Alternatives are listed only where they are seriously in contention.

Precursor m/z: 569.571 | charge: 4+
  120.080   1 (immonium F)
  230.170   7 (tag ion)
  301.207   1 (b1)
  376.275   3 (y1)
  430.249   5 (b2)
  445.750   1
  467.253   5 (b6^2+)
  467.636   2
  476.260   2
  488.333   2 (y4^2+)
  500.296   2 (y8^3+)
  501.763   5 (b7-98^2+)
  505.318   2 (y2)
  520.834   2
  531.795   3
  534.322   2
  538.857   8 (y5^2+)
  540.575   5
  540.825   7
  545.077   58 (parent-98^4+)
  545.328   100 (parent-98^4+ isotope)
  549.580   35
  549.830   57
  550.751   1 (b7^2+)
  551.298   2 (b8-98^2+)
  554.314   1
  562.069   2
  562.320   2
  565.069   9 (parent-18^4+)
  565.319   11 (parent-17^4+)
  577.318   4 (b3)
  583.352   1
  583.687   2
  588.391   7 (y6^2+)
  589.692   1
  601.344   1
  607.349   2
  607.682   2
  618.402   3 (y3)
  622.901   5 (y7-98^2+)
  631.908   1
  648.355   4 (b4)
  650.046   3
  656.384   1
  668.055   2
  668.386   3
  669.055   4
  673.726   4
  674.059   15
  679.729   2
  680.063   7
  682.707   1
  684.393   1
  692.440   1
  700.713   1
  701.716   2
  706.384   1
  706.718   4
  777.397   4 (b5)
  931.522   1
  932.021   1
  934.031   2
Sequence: [TMT6plex]-AEFAERS[Phospho]VTK[TMT6plex]LEK[TMT6plex]
Assignment confidence: 0.99
Modified residues: a TMT 6/10/11-plex tag on the N-terminus, phosphorylation on S7, a TMT 6/10/11-plex tag on K10 and a TMT 6/10/11-plex tag on K13
Share of listed intensity explained: 57%
Cleavages seen: 12 of 12
From protein: Tropomyosin alpha-1 chain (Tpm1, P58771)
Location: 239-251
Protein's organism: Mus musculus
Residues the ladder does not order: none

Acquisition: Material from Mus musculus was analysed. enzyme=trypsin. The spectra were recorded on Orbitrap Fusion Lumos.